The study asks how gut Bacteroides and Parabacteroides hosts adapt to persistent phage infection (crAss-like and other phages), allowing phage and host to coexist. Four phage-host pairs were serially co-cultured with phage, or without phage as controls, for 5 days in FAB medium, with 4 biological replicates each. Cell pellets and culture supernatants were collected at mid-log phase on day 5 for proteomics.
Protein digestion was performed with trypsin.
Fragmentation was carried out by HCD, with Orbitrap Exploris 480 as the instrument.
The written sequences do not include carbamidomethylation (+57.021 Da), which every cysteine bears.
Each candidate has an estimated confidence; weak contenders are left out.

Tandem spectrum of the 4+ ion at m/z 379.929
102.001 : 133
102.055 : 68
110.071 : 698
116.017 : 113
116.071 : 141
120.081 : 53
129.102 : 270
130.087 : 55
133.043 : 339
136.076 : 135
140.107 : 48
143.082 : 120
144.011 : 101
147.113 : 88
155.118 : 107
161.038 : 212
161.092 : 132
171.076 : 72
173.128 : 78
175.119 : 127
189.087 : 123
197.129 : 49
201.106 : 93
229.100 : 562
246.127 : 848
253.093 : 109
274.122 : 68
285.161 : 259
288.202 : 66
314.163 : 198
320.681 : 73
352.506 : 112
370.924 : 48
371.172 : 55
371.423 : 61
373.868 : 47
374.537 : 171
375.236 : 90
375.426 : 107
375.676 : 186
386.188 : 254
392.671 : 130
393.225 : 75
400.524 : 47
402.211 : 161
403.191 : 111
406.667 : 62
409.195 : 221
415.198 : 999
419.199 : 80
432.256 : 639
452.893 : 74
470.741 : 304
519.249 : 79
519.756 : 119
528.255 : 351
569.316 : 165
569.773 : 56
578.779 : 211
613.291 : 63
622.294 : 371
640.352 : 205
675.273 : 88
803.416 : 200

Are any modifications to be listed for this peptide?
None.

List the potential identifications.
CISTDHYAHGSLR
Match probability: 99%

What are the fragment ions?
110.071 → imm H
133.043 → a1
136.076 → imm Y
161.092 → internal-ST-CO
171.076 → internal-ST-H2O
175.119 → y1
189.087 → internal-ST
246.127 → a2
253.093 → internal-DH
274.122 → b2
285.161 → y5^2+
288.202 → y2
314.163 → y8^3+
320.681 → y6^2+
352.506 → y9^3+
375.236 → y3
375.426 → p-H2O^4+
375.676 → p-NH3^4+
386.188 → y10^3+
402.211 → y7^2+
415.198 → y11^3+
432.256 → y4
452.893 → y12^3+
470.741 → y8^2+
519.249 → y9-H2O^2+
528.255 → y9^2+
569.316 → y5
569.773 → y10-H2O^2+
578.779 → y10^2+
613.291 → y11-H2O^2+
622.294 → y11^2+
640.352 → y6
803.416 → y7

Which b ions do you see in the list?
b2.

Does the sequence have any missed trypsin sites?
Zero missed sites.

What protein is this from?
Putative FAD-binding dehydrogenase (BILFYP9_04463, A0A6N2XB47, Bacteroides intestinalis), residues 404 to 416; number of other genes with the same peptide: 4.